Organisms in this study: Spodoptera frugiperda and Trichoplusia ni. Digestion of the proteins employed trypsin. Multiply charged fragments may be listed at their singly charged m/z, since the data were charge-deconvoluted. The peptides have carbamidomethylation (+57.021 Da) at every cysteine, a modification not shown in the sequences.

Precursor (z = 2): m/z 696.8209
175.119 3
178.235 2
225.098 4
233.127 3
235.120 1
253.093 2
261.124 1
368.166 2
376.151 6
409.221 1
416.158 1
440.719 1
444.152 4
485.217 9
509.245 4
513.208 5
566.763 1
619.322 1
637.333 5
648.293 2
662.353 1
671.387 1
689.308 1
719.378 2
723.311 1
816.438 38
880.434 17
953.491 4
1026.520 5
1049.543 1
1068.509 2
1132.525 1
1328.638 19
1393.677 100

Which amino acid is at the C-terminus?
R = arginine.

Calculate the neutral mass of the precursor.
Using (m/z − 1.00728) × 2, the mass is 1391.627 Da.

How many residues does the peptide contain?
Peptide length = 11 residues.

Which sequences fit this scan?
* PYDHPM(ox)VQAYR [near certain, 98%]

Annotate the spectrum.
175.119: y1+, 233.127: a2+, 261.124: b2+, 376.151: b3+, 409.221: y3+, 440.719: y7++, 485.217: a4+, 509.245: y8++, 513.208: b4+, 566.763: y9++, 619.322: y5-NH3+, 648.293: y10++, 719.378: y6-CH4SO+, 816.438: y7-CH4SO+, 880.434: y7+, 953.491: y8-CH4SO+, 1132.525: y9+

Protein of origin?
Hypoxia up-regulated protein 1 (LOC113508064, A0A7E5X2D5, Trichoplusia ni), residues 101 to 111.

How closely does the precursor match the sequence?
Error in ppm: -1.4 (calculated m/z 696.8219).